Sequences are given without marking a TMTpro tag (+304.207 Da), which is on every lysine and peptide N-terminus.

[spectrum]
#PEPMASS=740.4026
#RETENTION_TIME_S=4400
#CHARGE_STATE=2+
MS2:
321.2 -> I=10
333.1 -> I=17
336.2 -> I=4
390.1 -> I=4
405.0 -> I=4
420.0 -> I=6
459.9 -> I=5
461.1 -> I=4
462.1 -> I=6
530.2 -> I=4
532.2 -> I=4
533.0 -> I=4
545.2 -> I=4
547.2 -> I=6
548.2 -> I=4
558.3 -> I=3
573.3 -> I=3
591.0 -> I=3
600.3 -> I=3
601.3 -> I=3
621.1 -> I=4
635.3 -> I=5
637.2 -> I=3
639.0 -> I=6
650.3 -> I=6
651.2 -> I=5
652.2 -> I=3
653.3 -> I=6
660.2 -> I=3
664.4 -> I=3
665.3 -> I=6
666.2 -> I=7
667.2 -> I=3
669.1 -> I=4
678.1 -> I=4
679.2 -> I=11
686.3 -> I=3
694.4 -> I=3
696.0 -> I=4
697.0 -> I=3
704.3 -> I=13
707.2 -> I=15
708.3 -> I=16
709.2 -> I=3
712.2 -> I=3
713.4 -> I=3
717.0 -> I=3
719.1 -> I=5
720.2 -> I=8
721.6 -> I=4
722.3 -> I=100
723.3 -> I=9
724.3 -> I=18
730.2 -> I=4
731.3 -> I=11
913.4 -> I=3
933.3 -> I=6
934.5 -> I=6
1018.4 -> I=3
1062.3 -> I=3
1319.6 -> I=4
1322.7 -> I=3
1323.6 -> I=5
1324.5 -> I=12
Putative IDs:
1. LEASLAETEGR - 0.30
Measured neutral mass: 1478.791 Da
Marked peaks:
- a1, 390.1
- y4, 462.1
- b2, 547.2
- y5-18, 573.3
- b3-18, 600.3
- parent-18(2+), 731.3
- y9, 933.3
- b7, 1018.4
- y10, 1062.3

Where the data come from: Organism(s): Homo sapiens. Sample conditions: strain: THP-1; material: cells, anti-FLAG immunoprecipitate; treatment: anti-FLAG pull-down; mixed bait: parental, FLAG-KANSL2, FLAG-KANSL3, FLAG-KAT8. Digestion enzyme: trypsin. These are CID spectra acquired on Orbitrap Fusion Lumos. Fragment m/z values are accurate only to about 0.5.